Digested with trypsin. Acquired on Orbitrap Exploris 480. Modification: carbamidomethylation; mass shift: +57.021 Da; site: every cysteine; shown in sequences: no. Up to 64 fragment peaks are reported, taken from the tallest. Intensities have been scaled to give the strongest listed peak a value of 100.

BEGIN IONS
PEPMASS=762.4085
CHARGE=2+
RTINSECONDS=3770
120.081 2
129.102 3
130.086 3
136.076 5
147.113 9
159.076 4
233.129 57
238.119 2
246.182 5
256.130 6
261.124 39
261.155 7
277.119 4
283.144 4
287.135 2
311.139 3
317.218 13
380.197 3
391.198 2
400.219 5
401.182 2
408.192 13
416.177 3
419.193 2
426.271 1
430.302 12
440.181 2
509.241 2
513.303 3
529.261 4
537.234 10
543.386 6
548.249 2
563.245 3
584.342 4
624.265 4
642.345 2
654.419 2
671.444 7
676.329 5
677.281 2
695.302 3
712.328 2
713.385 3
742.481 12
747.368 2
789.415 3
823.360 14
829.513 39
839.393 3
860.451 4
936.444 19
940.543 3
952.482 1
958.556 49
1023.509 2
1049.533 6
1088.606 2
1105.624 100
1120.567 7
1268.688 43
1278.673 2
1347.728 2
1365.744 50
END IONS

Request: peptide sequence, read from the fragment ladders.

The precursor is at m/z 762.4085, its charge is 2+, and its neutral mass is 1522.802 Da.

y ladder (C-terminus first), start = water + proton (19.018):
y1 147.113: +128.095 = K
y2 246.182: +99.069 = V
y3 317.218: +71.036 = A
y4 430.302: +113.084 = L/I
y5 543.386: +113.084 = L/I
y6 671.444: +128.058 = Q
y7 742.481: +71.037 = A
y8 829.513: +87.032 = S
y9 958.556: +129.043 = E
y10 1105.624: +147.068 = F
y11 1268.688: +163.064 = Y
y12 1365.744: +97.056 = P
Going from the last y ion to the whole peptide (MH+): 158.07 = tentatively A + S, or G + T, order unknown

b-ion ladder, read starting at the N-terminus, from a single proton (1.007):
b2 159.076: +158.069 = tentatively A + S, or G + T, order unknown
b3 256.130: +97.054 = P
b4 419.193: +163.063 = Y
b6 695.302: +276.109 = tentatively E + F, order unknown

These steps get as far as {158.069}PYFESAQLLAVK, leaving the gaps open. Any L could be I.

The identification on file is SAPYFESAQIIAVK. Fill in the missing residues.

158.069 = SA (calculated 158.069)
Its calculated mass is 1522.803 Da, and the precursor gives 1522.802.

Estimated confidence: high
Labelled peaks:
1105.624: y10
233.129: int. PY-CO
1365.744: y12
958.556: y9
1268.688: y11
829.513: y8
261.124: int. PY
408.192: int. PYF
317.218: y3
430.302: y4
742.481: y7
537.234: int. PYFE
147.113: y1
671.444: y6
543.386: y5
256.130: b3
246.182: y2
136.076: Imm-Y
400.219: int. SAQI
283.144: int. YF-CO
624.265: int. PYFES
159.076: b2
277.119: int. FE
130.086: y1-NH3
129.102: y1-H2O
695.302: b6
311.139: int. YF
416.177: int. ESAQ
940.543: y9-H2O
287.135: int. SAQ
1088.606: y10-NH3
401.182: b4-H2O
391.198: a4
120.081: Imm-F
548.249: b5-H2O
1347.728: y12-H2O
654.419: y6-NH3
419.193: b4
440.181: int. YFE
238.119: b3-H2O
426.271: int. AQII